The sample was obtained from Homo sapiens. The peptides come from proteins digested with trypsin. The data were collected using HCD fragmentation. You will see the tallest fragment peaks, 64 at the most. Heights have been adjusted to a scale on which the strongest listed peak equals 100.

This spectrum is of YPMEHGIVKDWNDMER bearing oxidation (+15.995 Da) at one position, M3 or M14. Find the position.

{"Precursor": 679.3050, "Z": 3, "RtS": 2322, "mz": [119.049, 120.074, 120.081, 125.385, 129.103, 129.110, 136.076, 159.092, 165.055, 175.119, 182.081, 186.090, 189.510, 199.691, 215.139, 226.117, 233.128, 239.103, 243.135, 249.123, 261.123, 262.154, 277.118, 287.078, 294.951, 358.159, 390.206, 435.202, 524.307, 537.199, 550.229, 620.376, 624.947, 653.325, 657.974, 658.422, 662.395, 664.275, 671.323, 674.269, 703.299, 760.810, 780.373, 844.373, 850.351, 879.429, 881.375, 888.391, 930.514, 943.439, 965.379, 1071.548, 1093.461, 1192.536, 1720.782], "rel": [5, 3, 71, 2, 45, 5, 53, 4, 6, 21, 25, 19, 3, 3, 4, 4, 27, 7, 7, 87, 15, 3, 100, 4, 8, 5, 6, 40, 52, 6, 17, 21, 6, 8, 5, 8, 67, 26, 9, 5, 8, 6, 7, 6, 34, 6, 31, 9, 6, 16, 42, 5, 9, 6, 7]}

y3 at 435.202, y6 at 850.351 and y7 at 965.379: consistent with M3, not with M14. The site is M3: YPM[Oxidation]EHGIVKDWNDMER.

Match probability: 99%
Explained peaks:
ion	m/z
immonium Y	136.076
immonium W	159.092
y1	175.119
a2	233.128
b2	261.123
y3	435.202
b4	537.199
y4	550.229
y15^3	624.947
y10^2	653.325
parent-CH4SO^3	657.974
y5	664.275
b5	674.269
b7	844.373
y6	850.351
y14^2	888.391
b8	943.439
y7	965.379
b9	1071.548
y8	1093.461
y9	1192.536